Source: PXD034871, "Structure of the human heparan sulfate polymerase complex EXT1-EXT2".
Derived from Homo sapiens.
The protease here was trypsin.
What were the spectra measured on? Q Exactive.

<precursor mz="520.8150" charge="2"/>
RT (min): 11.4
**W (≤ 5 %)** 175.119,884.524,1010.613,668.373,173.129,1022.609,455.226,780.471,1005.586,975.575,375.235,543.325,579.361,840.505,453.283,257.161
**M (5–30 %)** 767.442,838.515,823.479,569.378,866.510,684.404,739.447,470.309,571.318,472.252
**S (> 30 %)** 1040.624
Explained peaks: y1 +R at 175.12, y4 +PVV at 470.31, y5 +V at 569.38, y6 +D at 684.40, y7 +R at 840.51, b4 at 472.25, b5 +V at 571.32, b6 +P at 668.37, b7 +V at 767.44, b8 +V at 866.51, y2-NH3 at 257.16, y4-NH3 at 453.28, y7-NH3 at 823.48, b4-NH3 at 455.23, a2 at 173.13, a5 at 543.33, a7 at 739.45, a8 at 838.52, prec at 1040.62
Candidate peptides:
* SIRDVPVVR	confident, 99%
PTMs: none
Precursor error: +1.6 ppm
Explained intensity: 94%
Backbone bonds with an ion: 7 of 8
Stretches of unproven order: S1-I2